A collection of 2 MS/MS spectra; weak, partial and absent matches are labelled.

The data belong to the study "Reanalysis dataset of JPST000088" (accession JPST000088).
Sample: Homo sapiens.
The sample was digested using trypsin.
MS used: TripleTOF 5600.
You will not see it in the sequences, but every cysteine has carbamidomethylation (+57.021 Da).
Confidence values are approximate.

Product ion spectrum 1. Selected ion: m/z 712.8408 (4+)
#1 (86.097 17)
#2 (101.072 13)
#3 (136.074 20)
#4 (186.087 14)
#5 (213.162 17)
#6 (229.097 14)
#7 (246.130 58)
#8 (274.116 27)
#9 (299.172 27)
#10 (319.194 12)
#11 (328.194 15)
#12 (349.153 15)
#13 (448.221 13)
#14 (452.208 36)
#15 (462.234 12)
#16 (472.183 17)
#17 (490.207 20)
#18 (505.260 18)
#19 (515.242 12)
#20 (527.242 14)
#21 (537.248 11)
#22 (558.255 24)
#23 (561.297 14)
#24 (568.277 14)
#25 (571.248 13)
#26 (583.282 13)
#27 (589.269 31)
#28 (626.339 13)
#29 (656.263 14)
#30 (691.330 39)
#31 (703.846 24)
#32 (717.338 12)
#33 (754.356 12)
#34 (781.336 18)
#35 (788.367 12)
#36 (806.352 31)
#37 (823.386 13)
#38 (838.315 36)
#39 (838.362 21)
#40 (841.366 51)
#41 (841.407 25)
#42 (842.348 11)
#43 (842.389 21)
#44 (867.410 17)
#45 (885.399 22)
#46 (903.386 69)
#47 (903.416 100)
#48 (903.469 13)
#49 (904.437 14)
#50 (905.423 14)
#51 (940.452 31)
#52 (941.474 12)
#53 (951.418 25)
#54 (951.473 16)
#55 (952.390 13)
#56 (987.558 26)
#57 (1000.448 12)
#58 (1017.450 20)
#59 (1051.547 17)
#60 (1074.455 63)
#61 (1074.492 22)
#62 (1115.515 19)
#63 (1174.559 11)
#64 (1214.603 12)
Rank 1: CISEVQANNVVLGQYVGNPDGEGEATK (0.90)
Theoretical neutral mass: 2847.3345 Da
Protein: Glucose-6-phosphate 1-dehydrogenase (G6PD, P11413)
What each peak is:
86.097 → immonium L/I
101.072 → immonium Q
136.074 → immonium Y
246.130 → a2
299.172 → VQA internal
319.194 → y3
349.153 → GQY internal
448.221 → GQYV internal
452.208 → y9²⁺
462.234 → LGQY internal
472.183 → b4-H2O
505.260 → y5
571.248 → b5-H2O
589.269 → b5
691.330 → y7
788.367 → b7
806.352 → y8
867.410 → y17²⁺
885.399 → y9-H2O
903.416 → y9
1017.450 → y10
1074.455 → y11
1115.515 → b10
1214.603 → b11

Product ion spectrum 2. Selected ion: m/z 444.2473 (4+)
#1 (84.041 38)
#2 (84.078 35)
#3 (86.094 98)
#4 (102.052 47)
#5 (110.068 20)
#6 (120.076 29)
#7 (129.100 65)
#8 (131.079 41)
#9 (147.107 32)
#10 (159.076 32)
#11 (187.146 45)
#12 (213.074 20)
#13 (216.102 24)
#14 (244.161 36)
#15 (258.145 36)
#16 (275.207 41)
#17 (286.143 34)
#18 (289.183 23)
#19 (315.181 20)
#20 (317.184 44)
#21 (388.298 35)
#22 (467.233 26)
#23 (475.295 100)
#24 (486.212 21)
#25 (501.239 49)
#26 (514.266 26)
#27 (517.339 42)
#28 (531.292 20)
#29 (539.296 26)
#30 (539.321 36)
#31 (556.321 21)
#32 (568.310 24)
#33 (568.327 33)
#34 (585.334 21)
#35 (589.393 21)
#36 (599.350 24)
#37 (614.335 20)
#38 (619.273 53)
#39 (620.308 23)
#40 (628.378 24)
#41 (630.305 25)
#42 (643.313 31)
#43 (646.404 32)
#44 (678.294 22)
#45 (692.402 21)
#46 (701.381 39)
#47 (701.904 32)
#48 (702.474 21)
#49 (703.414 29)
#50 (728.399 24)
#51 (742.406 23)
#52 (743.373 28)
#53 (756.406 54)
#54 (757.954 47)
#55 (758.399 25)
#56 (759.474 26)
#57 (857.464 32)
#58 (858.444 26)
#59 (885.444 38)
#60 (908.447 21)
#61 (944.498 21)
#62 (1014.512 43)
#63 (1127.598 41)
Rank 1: ASTLLRDEELEEIKK (0.60) / none of these (0.40)
What each peak is:
86.094 → immonium L/I
159.076 → b2
275.207 → y2
315.181 → y5-NH3²⁺
388.298 → y3
517.339 → y4
539.296 → y13³⁺
568.310 → y14³⁺
620.308 → b11-H2O²⁺
628.378 → y5-H2O
701.381 → y11²⁺
759.474 → y6